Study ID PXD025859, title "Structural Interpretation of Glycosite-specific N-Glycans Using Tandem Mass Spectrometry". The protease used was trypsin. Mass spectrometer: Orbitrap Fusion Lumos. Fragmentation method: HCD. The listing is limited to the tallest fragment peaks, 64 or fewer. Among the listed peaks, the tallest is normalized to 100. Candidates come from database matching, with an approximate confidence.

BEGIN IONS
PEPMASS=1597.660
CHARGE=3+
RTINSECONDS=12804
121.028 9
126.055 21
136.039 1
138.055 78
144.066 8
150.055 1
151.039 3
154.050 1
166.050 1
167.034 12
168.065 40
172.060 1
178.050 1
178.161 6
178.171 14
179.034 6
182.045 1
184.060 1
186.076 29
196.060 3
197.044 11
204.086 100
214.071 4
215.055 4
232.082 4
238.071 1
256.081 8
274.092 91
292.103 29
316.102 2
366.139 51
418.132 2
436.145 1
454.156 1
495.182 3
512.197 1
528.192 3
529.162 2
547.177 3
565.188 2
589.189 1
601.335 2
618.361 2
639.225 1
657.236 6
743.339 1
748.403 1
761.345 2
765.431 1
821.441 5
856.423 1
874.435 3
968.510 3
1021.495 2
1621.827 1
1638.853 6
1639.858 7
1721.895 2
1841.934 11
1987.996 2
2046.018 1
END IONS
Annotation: 618.36 -> y(5), 765.43 -> y(6), 761.35 -> b(7), 874.44 -> b(8), 1021.50 -> b(9), 601.34 -> y(5)-NH3, 748.40 -> y(6)-NH3, 743.34 -> b(7)-H2O, 856.42 -> b(8)-H2O, 138.06 -> oxonium HexNAc fragment, 144.07 -> oxonium HexNAc fragment, 168.07 -> oxonium HexNAc-2H2O, 186.08 -> oxonium HexNAc-H2O, 204.09 -> oxonium HexNAc, 274.09 -> oxonium NeuAc-H2O, 292.10 -> oxonium NeuAc, 366.14 -> oxonium HexHexNAc, 528.19 -> oxonium Hex2HexNAc, 657.24 -> oxonium HexHexNAcNeuAc, 1638.85 -> Y0, 1841.93 -> Y1, 1639.86 -> Y0 M+1
Putative peptide: MTQESALIFPFLNK with an N-glycan of about 3152 Da, composition not settled
Certainty: high, 90%
Measured neutral mass: 4789.958 Da